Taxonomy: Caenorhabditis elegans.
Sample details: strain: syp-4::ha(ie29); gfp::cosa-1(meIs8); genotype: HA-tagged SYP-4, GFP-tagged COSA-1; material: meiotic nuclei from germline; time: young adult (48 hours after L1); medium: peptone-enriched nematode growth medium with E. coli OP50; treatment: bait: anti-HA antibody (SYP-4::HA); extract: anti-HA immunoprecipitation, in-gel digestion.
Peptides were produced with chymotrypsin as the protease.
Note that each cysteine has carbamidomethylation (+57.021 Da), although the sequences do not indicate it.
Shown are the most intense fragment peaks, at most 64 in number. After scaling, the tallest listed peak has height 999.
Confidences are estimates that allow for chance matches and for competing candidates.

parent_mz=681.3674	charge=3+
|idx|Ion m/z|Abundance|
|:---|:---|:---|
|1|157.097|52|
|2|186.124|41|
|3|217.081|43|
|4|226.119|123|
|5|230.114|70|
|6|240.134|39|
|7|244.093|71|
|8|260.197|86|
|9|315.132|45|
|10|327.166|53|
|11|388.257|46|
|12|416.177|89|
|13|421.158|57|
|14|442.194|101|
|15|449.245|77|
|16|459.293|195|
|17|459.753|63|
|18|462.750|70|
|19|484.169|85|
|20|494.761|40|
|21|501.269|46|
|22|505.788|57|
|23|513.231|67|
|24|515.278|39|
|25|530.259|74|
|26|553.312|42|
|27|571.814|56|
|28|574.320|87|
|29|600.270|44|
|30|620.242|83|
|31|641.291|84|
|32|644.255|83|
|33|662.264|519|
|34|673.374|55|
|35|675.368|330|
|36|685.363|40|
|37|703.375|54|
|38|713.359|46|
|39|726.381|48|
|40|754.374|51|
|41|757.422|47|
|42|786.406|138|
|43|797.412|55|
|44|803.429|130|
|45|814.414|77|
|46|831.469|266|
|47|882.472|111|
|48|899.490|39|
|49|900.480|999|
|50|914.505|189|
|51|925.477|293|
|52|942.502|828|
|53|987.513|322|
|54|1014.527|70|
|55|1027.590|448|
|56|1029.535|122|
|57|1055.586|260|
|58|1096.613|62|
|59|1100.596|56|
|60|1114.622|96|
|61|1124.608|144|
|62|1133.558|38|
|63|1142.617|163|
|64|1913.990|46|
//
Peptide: KTIREEGQISPQTDAQLK (prob. 99%)
Elemental formula: C86H148N26O31
Theoretical neutral mass: 2041.0804 Da
Mass error: -0.0 ppm
Bond coverage: 11 of 17
From protein: ATP synthase subunit alpha, mitochondrial (atp-1, Q9XXK1)
Location: 509-526
Observed mass: 2041.080 Da
Termini: one end was not made by the enzyme
Peak assignments:
217.081 → internal TD
226.119 → internal PQ
230.114 → internal QT
260.197 → y2
315.132 → internal EGQ
327.166 → internal PQT
388.257 → y3
416.177 → internal QTDA
442.194 → internal PQTD
459.293 → y4
462.750 → b8-H2O^2
513.231 → internal PQTDA
571.814 → b10^2
574.320 → y5
641.291 → internal PQTDAQ
675.368 → y6
726.381 → b13-NH3^2
757.422 → b6
786.406 → y7-NH3
797.412 → b7-NH3
803.429 → y7
882.472 → y8-H2O
900.480 → y8
914.505 → a8
925.477 → b8-NH3
942.502 → b8
987.513 → y9
1027.590 → a9
1055.586 → b9
1100.596 → y10
1114.622 → a10
1124.608 → b10-H2O
1142.617 → b10
1913.990 → y17